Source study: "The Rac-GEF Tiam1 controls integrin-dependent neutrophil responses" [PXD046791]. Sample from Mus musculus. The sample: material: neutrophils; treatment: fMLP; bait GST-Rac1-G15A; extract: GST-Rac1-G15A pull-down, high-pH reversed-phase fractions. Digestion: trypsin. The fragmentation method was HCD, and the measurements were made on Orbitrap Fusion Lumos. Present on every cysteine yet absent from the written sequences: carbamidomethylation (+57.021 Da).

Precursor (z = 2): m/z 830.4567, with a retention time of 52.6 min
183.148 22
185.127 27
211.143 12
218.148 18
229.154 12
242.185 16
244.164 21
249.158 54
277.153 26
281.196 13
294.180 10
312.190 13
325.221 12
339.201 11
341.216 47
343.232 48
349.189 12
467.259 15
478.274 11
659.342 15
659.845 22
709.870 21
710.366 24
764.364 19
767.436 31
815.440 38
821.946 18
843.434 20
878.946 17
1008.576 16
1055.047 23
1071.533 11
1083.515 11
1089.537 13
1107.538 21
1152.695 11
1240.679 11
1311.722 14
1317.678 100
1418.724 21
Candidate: KLTPIT(fo)YPQGLAMAK
Estimated confidence: highly likely
Modifications: formylation on T6
Mass error: -4.6 ppm
Share of listed intensity explained: 60%
Backbone bonds with an ion: 7 of 14
Taxon: Mus musculus
Observed mass: 1658.899 Da
Order not fixed by the main ion series: K1-L2, P4-I5, T6-Y7, P8-L11, A14-K15
What each peak is:
  183.148 internal PI-CO
  185.127 internal LA
  211.143 internal PI
  218.148 y2
  242.185 b2
  294.180 internal LTP-H2O
  312.190 internal LTP
  325.221 b3-H2O
  343.232 b3
  349.189 y3
  467.259 internal PQGLA
  659.342 y12(2+)
  659.845 y12(2+) 13C
  709.870 y13(2+)
  710.366 y13(2+) 13C
  815.440 y8
  821.946 prec-NH3(2+)
  1089.537 y10-H2O
  1107.538 y10
  1240.679 b11
  1311.722 b12
  1317.678 y12
  1418.724 y13